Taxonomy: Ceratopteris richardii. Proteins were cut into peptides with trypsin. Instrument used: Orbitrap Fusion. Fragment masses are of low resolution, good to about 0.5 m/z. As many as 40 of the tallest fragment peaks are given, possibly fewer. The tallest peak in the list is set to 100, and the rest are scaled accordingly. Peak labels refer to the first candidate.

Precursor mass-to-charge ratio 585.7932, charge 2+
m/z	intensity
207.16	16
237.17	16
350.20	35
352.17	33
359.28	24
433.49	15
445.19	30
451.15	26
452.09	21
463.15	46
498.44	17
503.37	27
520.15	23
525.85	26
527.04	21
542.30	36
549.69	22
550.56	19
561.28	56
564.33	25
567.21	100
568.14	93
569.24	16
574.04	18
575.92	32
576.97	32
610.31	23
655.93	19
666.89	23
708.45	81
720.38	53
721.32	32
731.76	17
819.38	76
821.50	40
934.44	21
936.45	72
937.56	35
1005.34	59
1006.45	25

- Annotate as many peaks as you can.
  y3 (359.28), y5 (561.28), y6 (708.45), y7 (821.50), y8 (936.45), y9²⁺ (542.30), b3 (350.20), b4 (463.15), b5 (610.31), b4-H2O (445.19), a2 (207.16), y8 M+1 (937.56)

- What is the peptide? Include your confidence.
  SFDLFDSIAR (very high)

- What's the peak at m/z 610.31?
  The peak at m/z 610.31 is b5: the first 5 residues (SFDLF), charge 1+.